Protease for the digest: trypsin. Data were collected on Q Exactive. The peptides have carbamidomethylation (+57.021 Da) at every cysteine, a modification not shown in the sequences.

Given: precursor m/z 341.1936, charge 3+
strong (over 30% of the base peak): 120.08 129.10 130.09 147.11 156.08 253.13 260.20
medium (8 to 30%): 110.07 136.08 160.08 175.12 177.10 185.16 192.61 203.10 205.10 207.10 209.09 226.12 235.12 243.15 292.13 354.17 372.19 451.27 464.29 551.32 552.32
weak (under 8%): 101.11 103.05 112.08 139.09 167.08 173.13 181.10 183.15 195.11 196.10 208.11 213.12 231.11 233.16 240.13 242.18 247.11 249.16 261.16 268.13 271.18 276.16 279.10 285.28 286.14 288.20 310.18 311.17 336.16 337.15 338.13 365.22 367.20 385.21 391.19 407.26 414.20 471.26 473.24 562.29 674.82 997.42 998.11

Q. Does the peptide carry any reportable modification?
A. No, there is none to report.

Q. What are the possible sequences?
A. NKEVSGFLK 0.99

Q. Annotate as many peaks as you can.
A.
y1 147.11
y2 260.20
y3 407.26
y4 464.29
y5 551.32
y5²⁺ 276.16
b2 243.15
b3 372.19
b4 471.26
y1-H2O 129.10
y1-NH3 130.09
y2-H2O 242.18
b2-NH3 226.12
b3-H2O 354.17
int(SGF) 292.13
int(VSGF) 391.19
K immonium 101.11
F immonium 120.08

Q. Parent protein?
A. AbgT transporter (HMPREF9195_01806, A0AA87NP02, Treponema medium), residues 6 to 14.

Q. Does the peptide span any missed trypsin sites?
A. No cut occurred after K2, so the count is 1.